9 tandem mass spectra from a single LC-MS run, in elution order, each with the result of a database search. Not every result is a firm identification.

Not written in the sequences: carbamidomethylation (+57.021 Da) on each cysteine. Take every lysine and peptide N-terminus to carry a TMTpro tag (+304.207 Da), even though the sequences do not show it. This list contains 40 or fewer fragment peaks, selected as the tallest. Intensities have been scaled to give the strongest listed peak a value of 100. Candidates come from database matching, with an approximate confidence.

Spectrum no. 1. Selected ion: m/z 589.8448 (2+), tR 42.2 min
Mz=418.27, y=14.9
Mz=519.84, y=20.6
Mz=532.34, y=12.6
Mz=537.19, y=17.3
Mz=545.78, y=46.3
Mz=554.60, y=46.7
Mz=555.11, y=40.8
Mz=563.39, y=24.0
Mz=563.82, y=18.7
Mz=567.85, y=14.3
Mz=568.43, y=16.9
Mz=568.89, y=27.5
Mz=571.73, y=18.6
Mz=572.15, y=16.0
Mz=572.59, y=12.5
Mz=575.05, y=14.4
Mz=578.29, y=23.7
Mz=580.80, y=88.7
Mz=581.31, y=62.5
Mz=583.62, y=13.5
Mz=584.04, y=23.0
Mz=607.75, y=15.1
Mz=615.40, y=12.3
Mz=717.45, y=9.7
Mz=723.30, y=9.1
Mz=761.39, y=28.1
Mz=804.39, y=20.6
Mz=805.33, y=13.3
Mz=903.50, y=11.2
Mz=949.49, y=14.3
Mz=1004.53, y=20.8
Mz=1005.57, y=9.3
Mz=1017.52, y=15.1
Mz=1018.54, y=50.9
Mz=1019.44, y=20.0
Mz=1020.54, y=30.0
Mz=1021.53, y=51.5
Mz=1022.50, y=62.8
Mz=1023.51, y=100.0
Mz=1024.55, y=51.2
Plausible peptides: {"LNGQSVTR": "85%", "anything else": "15%"}
Ion assignments:
mz,ion
761.39,y7
418.27,b1
532.34,b2
717.45,b4
804.39,b5
903.50,b6
1004.53,b7
580.80,p-H2O^2
805.33,b5 M+1
1005.57,b7 M+1

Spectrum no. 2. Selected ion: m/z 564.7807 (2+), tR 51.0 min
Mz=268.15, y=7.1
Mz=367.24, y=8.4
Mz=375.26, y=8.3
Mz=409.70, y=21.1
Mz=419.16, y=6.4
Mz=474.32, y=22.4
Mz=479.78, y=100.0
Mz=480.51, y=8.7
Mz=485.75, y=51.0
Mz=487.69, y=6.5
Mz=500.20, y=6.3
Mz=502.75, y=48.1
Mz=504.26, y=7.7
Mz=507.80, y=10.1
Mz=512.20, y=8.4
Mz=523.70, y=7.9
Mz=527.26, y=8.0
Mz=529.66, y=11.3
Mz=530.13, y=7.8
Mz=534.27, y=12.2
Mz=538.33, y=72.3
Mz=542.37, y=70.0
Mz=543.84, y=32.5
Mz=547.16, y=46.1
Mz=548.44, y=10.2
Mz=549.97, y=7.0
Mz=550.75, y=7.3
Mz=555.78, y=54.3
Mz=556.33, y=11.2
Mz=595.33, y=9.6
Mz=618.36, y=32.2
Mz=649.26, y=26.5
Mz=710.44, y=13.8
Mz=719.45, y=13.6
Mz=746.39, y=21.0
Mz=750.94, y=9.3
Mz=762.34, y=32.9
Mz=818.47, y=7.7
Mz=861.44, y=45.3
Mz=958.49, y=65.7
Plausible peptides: unidentified

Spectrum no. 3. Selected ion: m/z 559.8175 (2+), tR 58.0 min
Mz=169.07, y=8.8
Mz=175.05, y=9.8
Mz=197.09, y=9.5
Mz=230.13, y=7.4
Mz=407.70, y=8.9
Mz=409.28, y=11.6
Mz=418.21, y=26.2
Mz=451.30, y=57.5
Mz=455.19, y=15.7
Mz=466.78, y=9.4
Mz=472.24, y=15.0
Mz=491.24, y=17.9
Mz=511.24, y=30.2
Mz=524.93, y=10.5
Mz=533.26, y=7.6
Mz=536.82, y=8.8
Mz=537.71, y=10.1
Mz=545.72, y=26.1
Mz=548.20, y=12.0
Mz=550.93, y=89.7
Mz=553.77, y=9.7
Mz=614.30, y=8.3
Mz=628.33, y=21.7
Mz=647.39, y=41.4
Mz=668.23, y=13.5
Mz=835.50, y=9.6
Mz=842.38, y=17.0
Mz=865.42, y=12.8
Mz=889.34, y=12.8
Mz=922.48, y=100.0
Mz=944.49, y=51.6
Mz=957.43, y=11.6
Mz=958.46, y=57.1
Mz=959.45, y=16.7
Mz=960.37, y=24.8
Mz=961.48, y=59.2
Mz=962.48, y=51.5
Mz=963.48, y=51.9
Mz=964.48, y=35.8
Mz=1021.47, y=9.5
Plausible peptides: {"WGVPAER": "25%", "anything else": "75%"}
Ion assignments:
mz,ion
175.05,y1
472.24,y4
628.33,y6
491.24,b1
548.20,b2
647.39,b3
944.49,b6
455.19,y4-NH3
550.93,p-H2O^2

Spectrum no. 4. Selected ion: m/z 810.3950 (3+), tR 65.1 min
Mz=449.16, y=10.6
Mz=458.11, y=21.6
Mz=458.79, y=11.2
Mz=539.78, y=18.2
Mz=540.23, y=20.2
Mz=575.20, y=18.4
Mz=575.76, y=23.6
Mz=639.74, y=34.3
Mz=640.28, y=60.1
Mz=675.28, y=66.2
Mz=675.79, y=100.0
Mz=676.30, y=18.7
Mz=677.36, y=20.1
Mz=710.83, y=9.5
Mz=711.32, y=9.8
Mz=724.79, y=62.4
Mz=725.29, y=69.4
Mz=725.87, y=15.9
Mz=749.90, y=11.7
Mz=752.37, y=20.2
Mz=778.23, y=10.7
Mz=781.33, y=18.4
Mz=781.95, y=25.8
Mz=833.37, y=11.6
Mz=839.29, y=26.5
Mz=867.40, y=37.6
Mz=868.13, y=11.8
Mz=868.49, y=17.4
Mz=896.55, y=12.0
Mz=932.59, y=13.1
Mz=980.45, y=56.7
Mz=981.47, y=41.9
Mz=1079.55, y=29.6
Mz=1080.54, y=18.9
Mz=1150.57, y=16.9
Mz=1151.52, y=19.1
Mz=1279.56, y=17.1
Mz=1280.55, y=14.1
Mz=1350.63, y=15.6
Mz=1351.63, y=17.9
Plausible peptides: no peptide assigned

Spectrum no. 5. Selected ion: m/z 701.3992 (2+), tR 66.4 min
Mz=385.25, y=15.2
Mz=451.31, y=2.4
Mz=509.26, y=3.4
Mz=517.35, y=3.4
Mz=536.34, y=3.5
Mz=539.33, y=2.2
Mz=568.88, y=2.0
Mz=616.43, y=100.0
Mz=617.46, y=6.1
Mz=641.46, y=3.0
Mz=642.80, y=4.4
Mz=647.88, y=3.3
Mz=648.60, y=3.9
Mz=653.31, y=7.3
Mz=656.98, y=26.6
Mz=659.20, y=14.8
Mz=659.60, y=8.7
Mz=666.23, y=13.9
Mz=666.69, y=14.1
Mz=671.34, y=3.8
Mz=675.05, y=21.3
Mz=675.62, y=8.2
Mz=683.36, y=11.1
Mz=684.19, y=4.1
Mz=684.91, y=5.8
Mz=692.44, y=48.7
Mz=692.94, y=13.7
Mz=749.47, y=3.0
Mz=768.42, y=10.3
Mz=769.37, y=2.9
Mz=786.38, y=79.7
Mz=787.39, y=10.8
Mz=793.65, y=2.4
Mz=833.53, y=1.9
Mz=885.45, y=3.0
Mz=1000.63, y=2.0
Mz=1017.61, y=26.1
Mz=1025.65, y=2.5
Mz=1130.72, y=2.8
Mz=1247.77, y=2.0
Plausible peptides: not identified

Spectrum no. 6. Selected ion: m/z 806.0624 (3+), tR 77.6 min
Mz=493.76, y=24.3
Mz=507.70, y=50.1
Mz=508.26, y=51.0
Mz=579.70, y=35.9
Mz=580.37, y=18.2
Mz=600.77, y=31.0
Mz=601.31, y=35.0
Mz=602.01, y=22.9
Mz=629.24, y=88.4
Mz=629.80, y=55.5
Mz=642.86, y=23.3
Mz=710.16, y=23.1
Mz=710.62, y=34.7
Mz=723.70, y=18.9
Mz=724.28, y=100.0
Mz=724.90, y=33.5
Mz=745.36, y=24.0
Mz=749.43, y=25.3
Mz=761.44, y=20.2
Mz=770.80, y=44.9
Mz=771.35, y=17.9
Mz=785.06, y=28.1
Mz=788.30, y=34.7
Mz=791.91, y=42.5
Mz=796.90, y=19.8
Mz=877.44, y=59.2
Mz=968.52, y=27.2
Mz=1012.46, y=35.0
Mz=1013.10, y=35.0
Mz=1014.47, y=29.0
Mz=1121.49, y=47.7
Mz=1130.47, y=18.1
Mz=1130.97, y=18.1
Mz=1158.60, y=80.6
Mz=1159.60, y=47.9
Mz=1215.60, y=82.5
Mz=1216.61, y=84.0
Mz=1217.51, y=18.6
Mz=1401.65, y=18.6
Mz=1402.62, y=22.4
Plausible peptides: none found

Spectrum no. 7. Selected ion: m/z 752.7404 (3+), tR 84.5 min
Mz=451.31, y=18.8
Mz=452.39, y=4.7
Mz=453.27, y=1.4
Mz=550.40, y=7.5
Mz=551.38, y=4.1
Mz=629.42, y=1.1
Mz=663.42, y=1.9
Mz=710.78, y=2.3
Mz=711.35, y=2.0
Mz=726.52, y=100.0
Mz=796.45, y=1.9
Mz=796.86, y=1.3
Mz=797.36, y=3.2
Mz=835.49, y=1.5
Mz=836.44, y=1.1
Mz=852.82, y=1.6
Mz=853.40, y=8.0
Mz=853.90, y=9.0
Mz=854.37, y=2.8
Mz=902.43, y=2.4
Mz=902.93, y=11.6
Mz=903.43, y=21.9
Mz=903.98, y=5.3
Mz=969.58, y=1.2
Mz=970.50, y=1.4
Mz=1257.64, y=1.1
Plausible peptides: none found

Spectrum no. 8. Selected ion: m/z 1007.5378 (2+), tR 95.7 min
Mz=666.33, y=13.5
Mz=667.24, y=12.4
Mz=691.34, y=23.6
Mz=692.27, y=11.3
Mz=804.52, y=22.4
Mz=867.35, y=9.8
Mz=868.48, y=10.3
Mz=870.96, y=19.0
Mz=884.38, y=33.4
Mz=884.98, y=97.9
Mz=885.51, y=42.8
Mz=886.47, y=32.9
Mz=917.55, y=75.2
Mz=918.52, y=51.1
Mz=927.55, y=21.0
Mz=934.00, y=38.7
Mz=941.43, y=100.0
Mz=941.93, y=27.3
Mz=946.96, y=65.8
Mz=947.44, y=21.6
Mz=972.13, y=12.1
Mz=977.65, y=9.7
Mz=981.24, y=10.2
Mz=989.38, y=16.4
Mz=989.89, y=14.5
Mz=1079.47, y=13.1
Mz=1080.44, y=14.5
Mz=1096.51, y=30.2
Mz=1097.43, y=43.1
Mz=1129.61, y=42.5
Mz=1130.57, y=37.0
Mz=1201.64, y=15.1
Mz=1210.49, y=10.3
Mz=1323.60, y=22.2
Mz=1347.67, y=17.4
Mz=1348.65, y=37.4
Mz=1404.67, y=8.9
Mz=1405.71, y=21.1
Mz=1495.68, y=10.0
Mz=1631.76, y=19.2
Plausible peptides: no peptide assigned

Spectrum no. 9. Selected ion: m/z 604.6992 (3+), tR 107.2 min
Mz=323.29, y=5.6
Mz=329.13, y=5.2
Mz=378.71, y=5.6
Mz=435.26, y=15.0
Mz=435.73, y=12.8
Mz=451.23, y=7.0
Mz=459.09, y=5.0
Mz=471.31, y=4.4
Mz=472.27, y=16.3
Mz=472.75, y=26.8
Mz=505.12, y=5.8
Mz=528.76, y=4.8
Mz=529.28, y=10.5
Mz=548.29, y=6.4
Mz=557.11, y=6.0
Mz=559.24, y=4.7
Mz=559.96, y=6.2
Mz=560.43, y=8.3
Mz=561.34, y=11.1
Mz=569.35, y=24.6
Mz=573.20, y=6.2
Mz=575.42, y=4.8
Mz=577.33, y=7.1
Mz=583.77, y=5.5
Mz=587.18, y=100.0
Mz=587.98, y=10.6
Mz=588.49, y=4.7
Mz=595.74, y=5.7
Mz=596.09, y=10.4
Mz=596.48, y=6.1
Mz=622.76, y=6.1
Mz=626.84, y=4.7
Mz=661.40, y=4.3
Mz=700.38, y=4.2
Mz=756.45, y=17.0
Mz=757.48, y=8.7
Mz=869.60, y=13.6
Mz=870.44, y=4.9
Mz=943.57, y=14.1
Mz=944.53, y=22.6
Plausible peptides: {"VGVPVLPFPQWLR": "75%", "anything else": "25%"}
Ion assignments:
mz,ion
943.57,y7
472.75,y7^2
529.28,y8^2
626.84,y10^2
560.43,b3
756.45,b5
869.60,b6
435.26,b6^2
757.48,b5 M+1
870.44,b6 M+1

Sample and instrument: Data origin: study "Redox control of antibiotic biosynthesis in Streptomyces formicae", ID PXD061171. Sample organism: Streptomyces formicae. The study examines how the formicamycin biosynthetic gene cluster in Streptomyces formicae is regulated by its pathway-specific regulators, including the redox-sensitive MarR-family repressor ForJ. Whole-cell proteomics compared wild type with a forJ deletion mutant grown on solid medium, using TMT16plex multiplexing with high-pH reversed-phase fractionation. Conditions of this sample: material: whole-cell biomass; medium: SFM agar; time: 5 days growth. Digested with trypsin. Data were collected with CID fragmentation on Orbitrap Eclipse. Fragment m/z values are accurate only to about 0.5.